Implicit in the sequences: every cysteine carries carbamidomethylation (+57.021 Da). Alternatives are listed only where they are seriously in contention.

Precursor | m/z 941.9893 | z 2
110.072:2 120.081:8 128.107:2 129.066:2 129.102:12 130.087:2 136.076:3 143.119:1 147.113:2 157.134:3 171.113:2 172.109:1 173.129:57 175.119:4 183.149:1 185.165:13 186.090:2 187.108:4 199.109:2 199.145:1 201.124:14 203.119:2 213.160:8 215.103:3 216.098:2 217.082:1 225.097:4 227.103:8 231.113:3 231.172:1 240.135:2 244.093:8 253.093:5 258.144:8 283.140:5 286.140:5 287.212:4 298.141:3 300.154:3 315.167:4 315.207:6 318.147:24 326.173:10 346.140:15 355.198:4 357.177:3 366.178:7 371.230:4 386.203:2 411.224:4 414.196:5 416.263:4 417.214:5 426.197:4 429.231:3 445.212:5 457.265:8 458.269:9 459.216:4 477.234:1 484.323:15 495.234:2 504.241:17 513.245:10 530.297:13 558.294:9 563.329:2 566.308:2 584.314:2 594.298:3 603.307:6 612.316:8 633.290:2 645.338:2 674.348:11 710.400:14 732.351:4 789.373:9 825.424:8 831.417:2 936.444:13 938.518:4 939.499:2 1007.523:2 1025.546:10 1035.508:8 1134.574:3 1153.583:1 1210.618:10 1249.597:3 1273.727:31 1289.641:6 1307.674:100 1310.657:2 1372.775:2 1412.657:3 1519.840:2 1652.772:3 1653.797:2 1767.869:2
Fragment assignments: Imm-F 120.081 | y1 175.119 | a2 185.165 | b2 213.160 | internal-PGQ 283.140 | internal-GQSI 386.203 | b4-H2O 411.224 | y4 416.263 | b4 429.231 | b5-H2O 558.294 | y5 563.329 | y12-H2O²⁺ 645.338 | y6 710.400 | y7 825.424 | y8 938.518 | y9-H2O 1007.523 | y9 1025.546 | y10 1153.583 | y11 1210.618 | y12-H2O 1289.641 | y12 1307.674 | y15-NH3 1653.797
Candidate peptides:
1. IVDTFPGQSIDFFGALR (0.99)
PTMs: none; Chemical formula: C88H131N21O25; Calculated mass: 1881.9625 Da; Cleavages seen: 12 of 16; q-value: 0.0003; Protein match: Ribulose bisphosphate carboxylase/oxygenase activase, chloroplastic (LOC100836073, I1IJ15); Observed mass: 1881.964 Da

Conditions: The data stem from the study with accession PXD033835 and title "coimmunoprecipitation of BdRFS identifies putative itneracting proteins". Organism: Brachypodium distachyon. Conditions of this sample: material: leaf; health: healthy; extract: co-immunoprecipitation eluate, in-gel trypsin digest. The peptides come from proteins digested with trypsin. Source instrument: Q Exactive HF. Note that fragments of known charge are reported as if singly charged.